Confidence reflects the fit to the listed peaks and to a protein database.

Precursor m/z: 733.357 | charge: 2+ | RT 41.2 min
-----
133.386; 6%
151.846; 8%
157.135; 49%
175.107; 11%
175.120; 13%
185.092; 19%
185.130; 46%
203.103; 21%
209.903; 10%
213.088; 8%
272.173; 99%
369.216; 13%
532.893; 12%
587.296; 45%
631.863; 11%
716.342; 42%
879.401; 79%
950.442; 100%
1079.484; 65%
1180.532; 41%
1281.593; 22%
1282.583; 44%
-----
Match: ALTTEAYEWEPR [99%]
Formula: C66H96N16O22; Monoisotopic mass: 1464.6885 Da; Intensity explained: 81%; Backbone bonds with an ion: 8 of 11; Measured neutral mass: 1464.699 Da
Fragment annotation: 175.12 = y(1), 272.17 = y(2), 716.34 = y(5), 950.44 = y(7), 1079.48 = y(8), 1180.53 = y(9), 1281.59 = y(10), 185.13 = b(2), 879.40 = b(8), 369.22 = b(4)-H2O, 157.14 = a(2), 175.11 = internal-TT-CO, 185.09 = internal-TT-H2O, 203.10 = internal-TT

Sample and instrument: The material is from Homo sapiens. Dissociation method: HCD.